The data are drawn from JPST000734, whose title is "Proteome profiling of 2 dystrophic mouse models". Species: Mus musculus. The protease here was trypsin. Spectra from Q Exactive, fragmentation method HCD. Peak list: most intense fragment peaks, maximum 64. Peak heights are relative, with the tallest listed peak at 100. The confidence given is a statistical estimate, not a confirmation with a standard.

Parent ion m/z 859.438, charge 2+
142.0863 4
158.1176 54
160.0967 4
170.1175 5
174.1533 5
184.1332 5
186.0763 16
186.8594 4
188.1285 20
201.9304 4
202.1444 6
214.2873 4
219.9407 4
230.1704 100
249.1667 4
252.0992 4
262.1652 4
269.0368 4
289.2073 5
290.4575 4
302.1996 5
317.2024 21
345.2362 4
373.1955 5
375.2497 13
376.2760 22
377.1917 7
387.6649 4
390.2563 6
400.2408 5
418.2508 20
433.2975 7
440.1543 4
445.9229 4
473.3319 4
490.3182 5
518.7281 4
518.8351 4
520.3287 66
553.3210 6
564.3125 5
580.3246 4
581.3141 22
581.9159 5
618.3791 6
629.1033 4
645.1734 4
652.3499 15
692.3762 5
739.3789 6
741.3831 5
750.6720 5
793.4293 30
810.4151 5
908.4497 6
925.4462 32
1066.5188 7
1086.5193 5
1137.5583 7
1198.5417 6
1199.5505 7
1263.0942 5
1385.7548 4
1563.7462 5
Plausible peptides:
#1 [+229.1629]-STYASADTGDSGK[+229.1629] [secure]
PTMs: a TMT 6/10/11-plex tag on the N-terminus and a TMT 6/10/11-plex tag on K13; Chemical formula: C66[13C]8H118N16[15N]2O28; Theoretical neutral mass: 1716.8572 Da; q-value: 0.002; Source protein: Myosin-6 (Myh6, Q02566); Protein's organism: Mus musculus; Termini: one end was not made by the enzyme
What each peak is:
ion	m/z
cleaved tag	230.1704
a1+	289.2073
b1+	317.2024
y1+	376.2760
a2+	390.2563
b2-H2O+	400.2408
b2+	418.2508
y2+	433.2975
y3+	520.3287
a3+	553.3210
b3+	581.3141
b4+	652.3499
y5+	692.3762
b5+	739.3789
y6+	793.4293
b6+	810.4151
y7+	908.4497
b7+	925.4462
y9+	1066.5188
y10+	1137.5583
b10+	1198.5417
b10+ M+1	1199.5505